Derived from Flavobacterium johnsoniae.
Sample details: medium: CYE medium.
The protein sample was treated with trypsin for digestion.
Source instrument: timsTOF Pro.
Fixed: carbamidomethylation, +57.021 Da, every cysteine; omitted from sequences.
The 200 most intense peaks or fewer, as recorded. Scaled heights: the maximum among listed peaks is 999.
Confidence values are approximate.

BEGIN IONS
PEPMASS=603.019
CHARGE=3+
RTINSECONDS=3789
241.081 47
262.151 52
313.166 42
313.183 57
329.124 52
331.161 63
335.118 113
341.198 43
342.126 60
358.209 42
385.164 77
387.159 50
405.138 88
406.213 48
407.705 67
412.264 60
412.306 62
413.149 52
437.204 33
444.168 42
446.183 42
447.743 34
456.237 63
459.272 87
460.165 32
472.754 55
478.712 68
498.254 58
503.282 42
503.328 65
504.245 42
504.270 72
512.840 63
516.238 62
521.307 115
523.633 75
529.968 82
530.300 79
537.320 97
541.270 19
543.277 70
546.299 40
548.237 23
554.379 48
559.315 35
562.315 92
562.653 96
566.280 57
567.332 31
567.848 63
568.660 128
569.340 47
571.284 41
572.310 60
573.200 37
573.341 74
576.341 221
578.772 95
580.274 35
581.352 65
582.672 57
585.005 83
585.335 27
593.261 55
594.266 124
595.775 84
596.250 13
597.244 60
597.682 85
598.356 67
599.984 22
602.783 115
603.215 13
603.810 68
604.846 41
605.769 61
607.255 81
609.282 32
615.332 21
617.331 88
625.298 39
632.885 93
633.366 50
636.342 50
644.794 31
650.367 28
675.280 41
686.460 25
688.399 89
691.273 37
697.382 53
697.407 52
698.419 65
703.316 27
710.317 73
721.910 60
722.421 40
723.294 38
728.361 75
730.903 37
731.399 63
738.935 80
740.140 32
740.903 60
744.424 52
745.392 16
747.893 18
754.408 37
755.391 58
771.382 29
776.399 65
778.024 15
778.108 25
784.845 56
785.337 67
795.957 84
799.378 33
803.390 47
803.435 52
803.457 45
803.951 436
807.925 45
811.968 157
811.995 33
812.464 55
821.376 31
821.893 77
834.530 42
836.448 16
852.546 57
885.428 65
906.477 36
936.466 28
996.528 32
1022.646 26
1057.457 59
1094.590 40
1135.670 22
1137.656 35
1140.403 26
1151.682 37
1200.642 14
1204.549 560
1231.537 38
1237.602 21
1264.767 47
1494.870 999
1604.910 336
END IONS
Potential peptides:
1) ALQTELEGLLRPKPNK: 90%
Modified residues: none
Explained intensity: 25%
Bonds covered: 8 of 15
Taxon: Flavobacterium johnsoniae
Precursor neutral mass: 1806.035 Da
Peaks accounted for: 313.18 -> b3, 358.21 -> y3, 543.28 -> b5, 567.33 -> y10-H2O^2+, 576.34 -> y10^2+, 632.89 -> y11^2+, 688.40 -> y12-H2O^2+, 697.41 -> y12^2+, 722.42 -> y6-NH3, 738.94 -> y13-H2O^2+, 803.46 -> y14-NH3^2+, 811.97 -> y14^2+, 812.46 -> y14^2+ isotope, 852.55 -> y7, 1022.65 -> y9, 1151.68 -> y10, 1264.77 -> y11, 1494.87 -> y13, 1604.91 -> y14-H2O